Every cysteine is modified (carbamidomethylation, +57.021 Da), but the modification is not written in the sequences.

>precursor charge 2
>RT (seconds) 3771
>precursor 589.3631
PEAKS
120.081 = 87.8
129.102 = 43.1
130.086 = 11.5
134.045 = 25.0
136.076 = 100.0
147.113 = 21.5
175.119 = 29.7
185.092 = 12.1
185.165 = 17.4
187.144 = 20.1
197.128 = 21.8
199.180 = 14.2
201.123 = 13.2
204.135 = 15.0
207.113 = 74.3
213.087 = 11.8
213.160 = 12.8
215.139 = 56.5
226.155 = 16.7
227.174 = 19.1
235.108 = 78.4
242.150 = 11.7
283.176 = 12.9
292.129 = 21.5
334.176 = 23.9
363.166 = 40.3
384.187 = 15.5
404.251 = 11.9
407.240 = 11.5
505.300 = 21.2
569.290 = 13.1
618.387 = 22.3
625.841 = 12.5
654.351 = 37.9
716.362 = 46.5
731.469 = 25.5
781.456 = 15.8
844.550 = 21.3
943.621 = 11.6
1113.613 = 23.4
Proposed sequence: AYVLLITSIGK, confident
Formula: C56H96N12O15; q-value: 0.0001
Peak labels: 129.102: y1-18, 130.086: y1-17, 136.076: Y immonium, 147.113: y1, 204.135: y2, 207.113: a2, 235.108: b2, 334.176: b3, 404.251: y4, 505.300: y5, 618.387: y6, 731.469: y7, 844.550: y8, 943.621: y9

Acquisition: The sample: organism: Metallosphaera javensis; material: whole cells; treatment: none (host monoculture). The proteins were cleaved with trypsin. Tandem mass spectra were obtained on Orbitrap Exploris 480 by means of HCD fragmentation.